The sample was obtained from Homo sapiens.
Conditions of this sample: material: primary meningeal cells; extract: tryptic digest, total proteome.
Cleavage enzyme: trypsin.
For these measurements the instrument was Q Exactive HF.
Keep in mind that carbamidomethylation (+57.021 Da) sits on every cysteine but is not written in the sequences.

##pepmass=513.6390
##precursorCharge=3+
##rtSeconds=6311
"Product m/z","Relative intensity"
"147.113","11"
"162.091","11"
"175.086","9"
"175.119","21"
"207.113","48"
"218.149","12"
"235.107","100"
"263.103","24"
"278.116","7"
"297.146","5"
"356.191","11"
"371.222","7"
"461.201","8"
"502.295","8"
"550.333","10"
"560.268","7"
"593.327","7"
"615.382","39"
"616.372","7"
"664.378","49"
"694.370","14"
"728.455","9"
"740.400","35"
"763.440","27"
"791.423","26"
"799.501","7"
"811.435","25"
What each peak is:
- 147.113: y1
- 502.295: y4
- 615.382: y5
- 728.455: y6
- 799.501: y7
- 740.400: b6
- 811.435: b7
- 371.222: y3-NH3
- 356.191: internal QNL
Top hit: LRQNLDALLNQLK
Chance of being right: 0.90
Formula: C67H119N21O20
Monoisotopic mass: 1537.8940 Da
Backbone bonds with an ion: 5 of 12
Species: Homo sapiens
Order not shown by the fragments: L1-D6, N10-L12